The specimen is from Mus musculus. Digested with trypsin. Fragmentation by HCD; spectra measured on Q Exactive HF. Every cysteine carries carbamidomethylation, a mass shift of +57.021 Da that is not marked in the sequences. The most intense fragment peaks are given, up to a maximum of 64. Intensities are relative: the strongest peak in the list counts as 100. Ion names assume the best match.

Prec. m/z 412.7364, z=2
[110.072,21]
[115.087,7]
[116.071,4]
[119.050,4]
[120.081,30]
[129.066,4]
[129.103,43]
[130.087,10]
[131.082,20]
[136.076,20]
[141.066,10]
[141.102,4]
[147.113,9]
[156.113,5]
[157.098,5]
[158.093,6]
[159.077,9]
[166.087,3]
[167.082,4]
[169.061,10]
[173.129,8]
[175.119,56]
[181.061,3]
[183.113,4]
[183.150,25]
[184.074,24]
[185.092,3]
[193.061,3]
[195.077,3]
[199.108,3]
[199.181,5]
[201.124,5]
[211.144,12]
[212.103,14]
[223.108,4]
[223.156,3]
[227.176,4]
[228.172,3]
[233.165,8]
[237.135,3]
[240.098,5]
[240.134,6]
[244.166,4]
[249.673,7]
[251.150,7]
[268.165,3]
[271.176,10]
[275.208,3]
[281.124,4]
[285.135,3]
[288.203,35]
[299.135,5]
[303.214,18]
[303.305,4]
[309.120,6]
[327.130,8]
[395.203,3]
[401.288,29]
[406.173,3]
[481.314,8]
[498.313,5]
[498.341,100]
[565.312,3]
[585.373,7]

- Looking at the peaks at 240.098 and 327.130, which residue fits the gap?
  For a gap of 87.032, the match is serine (S), with residue mass 87.032.

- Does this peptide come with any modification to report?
  Yes, it is modified: cyclisation to pyroglutamate on the N-terminus.

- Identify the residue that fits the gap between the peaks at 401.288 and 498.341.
  Subtraction gives 97.053, which matches the residue mass of proline (P) (97.053).

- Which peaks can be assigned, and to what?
  175.119 is y1, 288.203 is y2, 401.288 is y3, 498.341 is y4, 249.673 is y4++, 585.373 is y5, 169.061 is b2, 240.098 is b3, 327.130 is b4, 158.093 is y1-NH3, 271.176 is y2-NH3, 481.314 is y4-NH3, 309.120 is b4-H2O, 406.173 is b5-H2O, 141.066 is a2, 212.103 is a3, 299.135 is a4, 129.066 is GA internal, 131.082 is AS-CO internal, 157.098 is SP-CO internal, 159.077 is AS internal, 167.082 is SP-H2O internal, 183.150 is PI-CO internal, 185.092 is SP internal, 199.181 is IL-CO internal, 211.144 is PI internal, 227.176 is IL internal

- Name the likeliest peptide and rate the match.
  [Gln->pyro-Glu]-QGASPILR 99%